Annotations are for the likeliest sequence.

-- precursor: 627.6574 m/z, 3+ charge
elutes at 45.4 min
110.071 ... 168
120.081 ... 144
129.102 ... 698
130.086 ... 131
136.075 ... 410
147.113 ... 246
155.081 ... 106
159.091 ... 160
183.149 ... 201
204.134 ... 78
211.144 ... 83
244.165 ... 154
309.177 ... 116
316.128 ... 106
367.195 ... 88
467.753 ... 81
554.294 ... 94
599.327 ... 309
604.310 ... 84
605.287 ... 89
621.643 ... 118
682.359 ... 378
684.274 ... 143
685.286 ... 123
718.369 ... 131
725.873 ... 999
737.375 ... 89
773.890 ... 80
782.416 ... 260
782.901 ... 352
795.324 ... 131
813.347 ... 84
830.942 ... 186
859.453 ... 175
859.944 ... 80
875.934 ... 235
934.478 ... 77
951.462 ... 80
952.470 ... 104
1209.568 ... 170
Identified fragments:
136.075: imm. Y
155.081: int. GP
183.149: int. PL-CO
211.144: int. PL
309.177: y(5)²⁺
554.294: y(15)³⁺
604.310: y(10)²⁺
682.359: y(12)²⁺
725.873: y(13)²⁺
782.416: y(14)²⁺
830.942: y(15)²⁺
859.453: y(16)²⁺
Peptide call: YGPLSGVNVVYDQRTGR - fairly confident
Modifications: none | Elemental formula: C82H129N25O26 | Mass error: -2.0 ppm | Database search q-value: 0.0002 | Precursor neutral mass: 1879.950 Da

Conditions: Species listed for the study: Homo sapiens and Mus musculus. Sample conditions: strain: C57BL/6; material: cerebellum; genotype: Sacs knockout; extract: whole tissue lysate (8 M urea); method: Orbitrap Exploris 480. Cleaved with trypsin. Note that fragmentation was by HCD.